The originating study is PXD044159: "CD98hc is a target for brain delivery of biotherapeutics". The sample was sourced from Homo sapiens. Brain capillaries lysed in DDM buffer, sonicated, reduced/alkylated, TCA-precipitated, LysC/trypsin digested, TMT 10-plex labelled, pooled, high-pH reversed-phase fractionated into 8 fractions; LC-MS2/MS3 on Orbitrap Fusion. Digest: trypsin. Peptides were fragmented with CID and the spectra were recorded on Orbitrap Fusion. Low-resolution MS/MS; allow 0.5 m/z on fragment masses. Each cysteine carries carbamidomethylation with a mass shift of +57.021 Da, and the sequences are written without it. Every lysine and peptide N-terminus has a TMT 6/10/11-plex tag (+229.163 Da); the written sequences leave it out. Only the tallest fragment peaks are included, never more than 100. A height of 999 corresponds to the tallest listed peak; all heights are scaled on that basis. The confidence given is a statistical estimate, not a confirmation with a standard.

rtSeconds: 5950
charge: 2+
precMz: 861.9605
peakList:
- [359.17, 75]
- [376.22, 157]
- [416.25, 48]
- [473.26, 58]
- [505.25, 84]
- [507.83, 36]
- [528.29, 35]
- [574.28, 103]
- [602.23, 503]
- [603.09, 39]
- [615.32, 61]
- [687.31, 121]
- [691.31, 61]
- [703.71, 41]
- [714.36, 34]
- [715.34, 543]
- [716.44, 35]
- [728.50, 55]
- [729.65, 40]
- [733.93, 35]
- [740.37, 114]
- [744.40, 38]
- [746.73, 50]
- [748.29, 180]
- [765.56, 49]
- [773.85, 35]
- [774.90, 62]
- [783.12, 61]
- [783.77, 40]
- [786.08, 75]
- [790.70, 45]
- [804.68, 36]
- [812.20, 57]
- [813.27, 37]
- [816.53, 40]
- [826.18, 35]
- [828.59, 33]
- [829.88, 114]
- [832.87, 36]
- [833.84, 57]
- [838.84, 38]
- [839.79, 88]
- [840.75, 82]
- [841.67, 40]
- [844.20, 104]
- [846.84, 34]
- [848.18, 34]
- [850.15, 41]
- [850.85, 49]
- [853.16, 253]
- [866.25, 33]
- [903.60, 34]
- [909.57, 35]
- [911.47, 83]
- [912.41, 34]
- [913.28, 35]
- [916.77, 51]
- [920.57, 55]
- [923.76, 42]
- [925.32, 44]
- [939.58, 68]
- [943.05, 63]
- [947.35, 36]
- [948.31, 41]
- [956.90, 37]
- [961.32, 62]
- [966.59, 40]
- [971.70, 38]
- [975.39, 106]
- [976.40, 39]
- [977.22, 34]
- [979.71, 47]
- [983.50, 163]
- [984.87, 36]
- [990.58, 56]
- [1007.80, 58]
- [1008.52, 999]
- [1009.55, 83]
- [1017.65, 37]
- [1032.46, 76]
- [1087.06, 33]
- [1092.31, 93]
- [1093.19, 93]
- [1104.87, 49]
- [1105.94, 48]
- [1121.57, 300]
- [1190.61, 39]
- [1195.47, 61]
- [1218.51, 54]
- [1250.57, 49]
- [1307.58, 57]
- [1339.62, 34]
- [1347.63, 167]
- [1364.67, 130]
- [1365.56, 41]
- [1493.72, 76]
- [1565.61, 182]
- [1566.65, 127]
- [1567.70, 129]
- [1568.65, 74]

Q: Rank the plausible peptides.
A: ENELPYGWEK [almost certain, 99%]

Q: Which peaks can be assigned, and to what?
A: y1 376.22; b2 473.26; y2 505.25; a3 574.28; b3 602.23; b3+i 603.09; a4 687.31; y3 691.31; b4 715.34; b4+i 716.44; y4 748.29; p-H2O^2 853.16; y5 911.47; y5+i 912.41; b6 975.39; b6+i 976.40; y6 1008.52; y6+i 1009.55; b7 1032.46; y7 1121.57; b8 1218.51; y8 1250.57; b9 1347.63; y9 1364.67; y9+i 1365.56

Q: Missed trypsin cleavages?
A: Zero.

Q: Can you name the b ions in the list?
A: b2, b3, b4, b6, b7, b8 and b9.

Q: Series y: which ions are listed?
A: y1, y2, y3, y4, y5, y6, y7, y8 and y9.

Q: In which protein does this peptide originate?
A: Membrane-associated guanylate kinase, WW and PDZ domain-containing protein 2 (MAGI2, Q86UL8), residues 347 to 356.